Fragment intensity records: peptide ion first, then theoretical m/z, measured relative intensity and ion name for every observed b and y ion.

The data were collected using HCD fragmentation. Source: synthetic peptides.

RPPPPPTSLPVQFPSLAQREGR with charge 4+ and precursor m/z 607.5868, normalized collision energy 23
175.119|1 <y1>
176.111|1 <b3^2+>
224.637|4 <b4^2+>
232.140|1 <y2>
254.161|13 <b2>
273.163|3 <b5^2+>
321.690|2 <b6^2+>
372.214|2 <b7^2+>
415.730|4 <b8^2+>
472.272|6 <b9^2+>
495.604|45 <y13^3+>
507.278|4 <y9^2+>
520.798|2 <b10^2+>
533.298|3 <y14^3+>
580.812|7 <y10^2+>
634.362|2 <b12^2+>
644.841|14 <y11^2+>
645.343|9 <y5>
693.044|1 <y19^3+>
694.376|8 <y12^2+>
707.896|1 <b13^2+>
725.395|9 <y20^3+>
732.736|5 <b20^3+>
742.902|100 <y13^2+>
799.444|2 <y14^2+>
799.938|1 <b15^2+>
830.452|10 <b8>
842.960|4 <y15^2+>
893.484|2 <y16^2+>
942.010|4 <y17^2+>
943.536|15 <b9>

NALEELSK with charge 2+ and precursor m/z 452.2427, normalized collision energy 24
147.113|3 <y1>
186.087|30 <b2>
234.145|10 <y2>
299.171|13 <b3>
347.229|7 <y3>
359.703|6 <y6^2+>
395.221|3 <y7^2+>
476.271|12 <y4>
557.257|1 <b5>
605.314|59 <y5>
718.398|100 <y6>
789.435|17 <y7>

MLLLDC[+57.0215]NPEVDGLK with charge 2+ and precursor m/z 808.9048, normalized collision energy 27
147.113|12 <y1>
245.132|97 <b2>
317.218|14 <y3>
358.216|73 <b3>
432.245|21 <y4>
471.300|10 <b4>
531.314|9 <y5>
586.327|10 <b5>
630.300|8 <y11^2+>
686.842|22 <y12^2+>
757.409|84 <y7>
871.452|26 <y8>
1031.483|50 <y9>
1146.510|100 <y10>
1259.594|79 <y11>
1372.678|31 <y12>

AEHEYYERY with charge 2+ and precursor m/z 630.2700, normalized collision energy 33
182.081|4 <y1>
201.087|5 <b2>
338.146|34 <b3>
338.182|9 <y2>
467.188|14 <b4>
530.230|83 <y7^2+>
539.733|3 <b8^2+>
594.751|4 <y8^2+>
630.288|71 <y4>
793.352|85 <y5>
922.394|100 <y6>
1059.453|24 <y7>
1188.496|2 <y8>

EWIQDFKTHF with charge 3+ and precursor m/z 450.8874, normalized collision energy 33
166.086|100 <y1>
266.648|10 <y4^2+>
303.145|40 <y2>
340.182|51 <y5^2+>
397.695|13 <y6^2+>
404.193|41 <y3>
461.725|21 <y7^2+>
518.267|23 <y8^2+>
532.288|31 <y4>
679.356|17 <y5>
794.383|53 <y6>
922.442|8 <y7>

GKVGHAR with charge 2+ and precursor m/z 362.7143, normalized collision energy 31
175.119|50 <y1>
186.124|39 <b2>
220.622|5 <y4^2+>
246.156|6 <y2>
285.192|10 <b3>
334.204|5 <y6^2+>
383.215|11 <y3>
440.236|82 <y4>
539.305|100 <y5>

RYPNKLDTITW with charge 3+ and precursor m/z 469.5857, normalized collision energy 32
205.097|100 <y1>
306.145|45 <y2>
320.172|42 <b2>
386.727|14 <b6^2+>
417.224|5 <b3>
444.240|26 <b7^2+>
494.764|29 <b8^2+>
531.267|38 <b4>
551.306|8 <b9^2+>
659.362|27 <b5>
772.446|16 <b6>
887.473|32 <b7>
988.521|21 <b8>

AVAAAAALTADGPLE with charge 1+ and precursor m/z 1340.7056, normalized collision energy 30
171.113|3 <b2>
242.150|12 <b3>
261.145|2 <y2>
313.187|25 <b4>
358.197|23 <y3>
384.224|47 <b5>
415.219|19 <y4>
455.261|100 <b6>
526.298|91 <b7>
530.246|9 <y5>
601.283|8 <y6>
639.382|25 <b8>
702.330|11 <y7>
740.430|13 <b9>
811.467|2 <b10>
815.415|5 <y8>
886.452|2 <y9>
926.494|1 <b11>
957.489|1 <y10>
983.516|2 <b12>

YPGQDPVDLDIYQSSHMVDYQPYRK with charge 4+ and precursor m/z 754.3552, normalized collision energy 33
147.113|16 <y1>
261.123|15 <b2>
303.214|8 <y2>
446.203|10 <b4>
561.230|43 <b5>
563.330|100 <y4>
658.283|18 <b6>
668.827|7 <y10^2+>
691.389|13 <y5>
712.343|9 <y11^2+>
755.859|30 <y12^2+>
757.352|22 <b7>
819.888|12 <y13^2+>
854.452|30 <y6>
872.378|43 <b8>
901.420|47 <y14^2+>
957.962|11 <y15^2+>
969.479|22 <y7>
1015.475|27 <y16^2+>
1068.547|19 <y8>
1100.490|44 <b10>
1199.588|20 <y9>
1213.573|10 <b11>

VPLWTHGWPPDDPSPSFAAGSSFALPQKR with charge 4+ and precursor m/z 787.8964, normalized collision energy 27
175.119|3 <y1>
197.128|8 <b2>
264.666|3 <y4^2+>
310.213|3 <b3>
356.727|1 <y6^2+>
430.261|2 <y7^2+>
431.272|1 <y3>
473.777|2 <y8^2+>
489.253|10 <b8^2+>
517.293|3 <y9^2+>
521.947|17 <y15^3+>
528.325|17 <y4>
537.780|10 <b9^2+>
545.804|3 <y10^2+>
581.322|5 <y11^2+>
583.309|12 <y17^3+>
586.306|1 <b10^2+>
616.841|5 <y12^2+>
621.651|1 <y18^3+>
641.409|5 <y5>
643.819|2 <b11^2+>
690.375|5 <y13^2+>
692.345|5 <y20^3+>
701.333|8 <b12^2+>
712.446|7 <y6>
724.695|100 <y21^3+>
733.891|4 <y14^2+>
734.398|6 <b6>
749.859|3 <b13^2+>
782.418|46 <y15^2+>
791.420|6 <b7>
793.375|5 <b14^2+>
825.934|8 <y16^2+>
859.515|5 <y7>
874.460|32 <y17^2+>
885.418|2 <b16^2+>
931.973|5 <y18^2+>
946.547|3 <y8>
947.124|2 <y26^3+>
977.499|40 <b8>
984.819|2 <y27^3+>
989.487|3 <y19^2+>
1033.579|2 <y9>
1038.013|19 <y20^2+>
1074.552|1 <b9>
1086.540|10 <y21^2+>
1090.600|6 <y10>
1161.637|3 <y11>
1232.675|1 <y12>
1401.659|4 <b12>
1585.743|2 <b14>

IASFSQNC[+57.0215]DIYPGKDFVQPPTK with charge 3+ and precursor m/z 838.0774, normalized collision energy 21
147.113|8 <y1>
185.128|42 <b2>
272.160|19 <b3>
442.266|20 <y4>
506.261|7 <b5>
607.332|82 <y11^2+>
634.320|5 <b6>
688.864|31 <y12^2+>
748.362|30 <b7>
882.935|21 <y15^2+>
931.488|13 <y8>
939.956|41 <y16^2+>
1003.986|32 <y17^2+>
1023.420|10 <b9>
1047.502|100 <y18^2+>
1121.036|33 <y19^2+>
1136.504|10 <b10>
1164.552|89 <y20^2+>
1200.070|24 <y21^2+>
1213.658|8 <y11>
1299.567|11 <b11>

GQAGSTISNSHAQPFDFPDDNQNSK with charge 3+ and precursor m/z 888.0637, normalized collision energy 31
147.113|7 <y1>
186.087|100 <b2>
234.145|9 <y2>
257.124|27 <b3>
314.146|4 <b4>
348.188|13 <y3>
401.178|7 <b5>
459.202|17 <y8^2+>
476.246|5 <y4>
502.226|4 <b6>
590.289|30 <y5>
615.310|3 <b7>
705.316|17 <y6>
712.310|17 <y12^2+>
820.343|11 <y7>
880.387|7 <y15^2+>
917.396|77 <y8>
1024.441|20 <y18^2+>
1064.464|35 <y9>
1080.983|10 <y19^2+>
1111.513|6 <b12>
1131.506|15 <y20^2+>
1175.023|7 <y21^2+>
1179.491|18 <y10>
1203.533|12 <y22^2+>
1239.052|17 <y23^2+>
1239.571|39 <b13>
1326.560|6 <y11>
1423.612|50 <y12>
1622.708|6 <y14>

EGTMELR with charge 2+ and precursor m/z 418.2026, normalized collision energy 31
175.119|30 <y1>
187.071|3 <b2>
274.647|6 <y4^2+>
288.119|2 <b3>
288.203|73 <y2>
417.246|100 <y3>
548.286|52 <y4>
649.334|17 <y5>
706.355|12 <y6>